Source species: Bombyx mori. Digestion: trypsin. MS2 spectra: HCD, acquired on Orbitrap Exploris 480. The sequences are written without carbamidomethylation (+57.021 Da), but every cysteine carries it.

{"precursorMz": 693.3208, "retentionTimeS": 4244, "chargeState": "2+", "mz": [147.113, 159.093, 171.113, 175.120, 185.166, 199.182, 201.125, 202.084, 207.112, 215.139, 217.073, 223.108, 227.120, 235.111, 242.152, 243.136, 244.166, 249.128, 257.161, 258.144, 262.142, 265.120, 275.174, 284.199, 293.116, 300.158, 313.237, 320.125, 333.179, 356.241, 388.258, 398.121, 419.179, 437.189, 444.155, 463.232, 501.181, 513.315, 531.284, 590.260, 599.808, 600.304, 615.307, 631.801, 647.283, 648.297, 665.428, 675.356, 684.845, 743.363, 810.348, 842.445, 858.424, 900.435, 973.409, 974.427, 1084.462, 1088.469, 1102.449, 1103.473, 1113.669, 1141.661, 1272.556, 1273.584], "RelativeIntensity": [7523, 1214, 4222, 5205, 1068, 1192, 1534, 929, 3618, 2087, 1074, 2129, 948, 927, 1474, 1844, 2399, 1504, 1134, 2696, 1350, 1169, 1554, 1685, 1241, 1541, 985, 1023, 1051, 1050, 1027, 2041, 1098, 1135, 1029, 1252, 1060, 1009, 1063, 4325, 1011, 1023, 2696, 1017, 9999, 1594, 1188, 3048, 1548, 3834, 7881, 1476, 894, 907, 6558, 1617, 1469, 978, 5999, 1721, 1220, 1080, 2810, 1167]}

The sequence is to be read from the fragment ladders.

For the precursor at m/z 693.3208 in charge state 2+, the neutral mass is 1384.627 Da.

Reading from the C-terminal end, the y series starts at water plus a proton (19.018):
y1 147.113: +128.095 = K
y2 262.142: +115.029 = D
y3 333.179: +71.037 = A
y5 590.260: +257.081 = a gap, perhaps C(+57.02) + P
y6 647.283: +57.023 = G
y7 810.348: +163.065 = Y
y8 973.409: +163.061 = Y
y9 1102.449: +129.040 = E
y11 1272.556: +170.107 = a gap, perhaps A + V, or G + L/I
Gap from the last y ion to MH+: 113.08 = L/I

Starting from a proton (1.007), the b series reads from the N-terminus:
b2 171.113: +170.106 = a gap, perhaps A + V, or G + L/I
b3 284.199: +113.086 = L/I

The complement of y 1272.556 lies 57.03 from b 171.113: G

These singly charged ions give only part of the sequence: LGLEYYG(257.081 Da)ADK. Leu and Ile weigh the same, so both are written L.

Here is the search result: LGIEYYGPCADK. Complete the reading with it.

257.081: PC(cam), 257.083 by calculation
Total: 1384.633 Da calculated, 1384.627 Da from the precursor.

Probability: 0.90
Fragment ions: {"147.113": "y1", "171.113": "b2", "215.139": "internal-IE-CO", "243.136": "internal-IE", "262.142": "y2", "265.120": "internal-EY-CO", "284.199": "b3", "293.116": "internal-EY", "300.158": "internal-GIE", "333.179": "y3", "444.155": "internal-PCAD", "590.260": "y5", "647.283": "y6", "810.348": "y7", "973.409": "y8", "1102.449": "y9", "1272.556": "y11"}